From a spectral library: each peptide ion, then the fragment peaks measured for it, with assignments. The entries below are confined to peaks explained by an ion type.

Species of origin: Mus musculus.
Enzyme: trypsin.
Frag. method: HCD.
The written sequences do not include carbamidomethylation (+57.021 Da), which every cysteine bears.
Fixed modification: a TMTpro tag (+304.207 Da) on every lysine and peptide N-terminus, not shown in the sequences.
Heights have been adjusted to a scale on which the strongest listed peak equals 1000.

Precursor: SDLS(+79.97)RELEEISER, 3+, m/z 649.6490
158.092  19 y1-NH3
175.118  138 y1
287.134  13 y2-NH3
305.213  17 intact tag
374.166  22 y3-NH3
391.192  28 y3
504.276  66 y4
507.272  157 b2
580.796  17 y9++
608.826  40 b8-H3PO4++
615.307  36 y5-H2O
616.990  1000 prec-H3PO4+++
620.356  13 b3
633.318  72 y5
671.849  466 y11-H3PO4++
673.347  113 b9-H3PO4++
729.363  21 y12-H3PO4++
729.889  19 b10-H3PO4++
744.351  15 y6-H2O
762.360  58 y6
773.405  36 b11-H3PO4++
858.412  11 y7-NH3
875.443  67 y7
1004.484  59 y8
P(correct): 0.99